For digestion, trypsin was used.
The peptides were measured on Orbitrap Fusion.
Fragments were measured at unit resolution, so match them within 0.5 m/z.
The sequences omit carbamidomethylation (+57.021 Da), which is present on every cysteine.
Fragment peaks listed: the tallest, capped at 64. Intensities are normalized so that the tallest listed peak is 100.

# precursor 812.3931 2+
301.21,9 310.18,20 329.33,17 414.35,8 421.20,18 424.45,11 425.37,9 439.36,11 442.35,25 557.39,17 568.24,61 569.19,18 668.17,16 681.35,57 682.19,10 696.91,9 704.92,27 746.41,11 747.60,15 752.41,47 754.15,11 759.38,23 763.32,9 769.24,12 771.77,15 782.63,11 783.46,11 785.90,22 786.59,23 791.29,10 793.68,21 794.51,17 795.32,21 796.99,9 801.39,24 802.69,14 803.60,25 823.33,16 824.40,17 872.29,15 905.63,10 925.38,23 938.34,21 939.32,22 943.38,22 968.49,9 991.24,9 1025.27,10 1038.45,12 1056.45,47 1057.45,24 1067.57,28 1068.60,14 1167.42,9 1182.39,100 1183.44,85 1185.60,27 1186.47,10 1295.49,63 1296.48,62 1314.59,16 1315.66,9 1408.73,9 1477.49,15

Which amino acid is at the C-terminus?
Lysine (K)

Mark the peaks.
310.18 y(2) +YK; 439.36 y(3) +E; 568.24 y(4) +E; 681.35 y(5) +I; 752.41 y(6) +A; 823.33 y(7) +A; 938.34 y(8) +D; 1067.57 y(9) +E; 1182.39 y(10) +D; 1295.49 y(11) +L; 1408.73 y(12) +L; 704.92 y(12)++; 329.33 b(4); 442.35 b(5) +L; 557.39 b(6) +D; 801.39 b(8) +ED; 872.29 b(9) +A; 943.38 b(10) +A; 1056.45 b(11) +I; 1185.60 b(12) +E; 1314.59 b(13) +E; 1477.49 b(14) +Y; 421.20 y(3)-H2O; 783.46 b(8)-H2O; 925.38 b(10)-H2O; 1038.45 b(11)-H2O; 1167.42 b(12)-H2O; 301.21 a(4); 414.35 a(5); 803.60 parent-H2O++; 569.19 y(4) iso1; 682.19 y(5) iso1; 1057.45 b(11) iso1; 1068.60 y(9) iso1; 1183.44 y(10) iso1; 1186.47 b(12) iso1; 1296.48 y(11) iso1; 1315.66 b(13) iso1

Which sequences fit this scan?
SGALLDEDAAIEEYK (prob. 99%)

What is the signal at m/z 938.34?
The peak at m/z 938.34 comes from y(8), that is, the last 8 residues (DAAIEEYK), charge 1+.

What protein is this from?
histidine kinase (B2M23_00505, A0AAC9W1I8), residues 101 to 115 (shared; other genes: 2).

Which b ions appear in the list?
b4, b5, b6, b8, b9, b10, b11, b12, b13 and b14.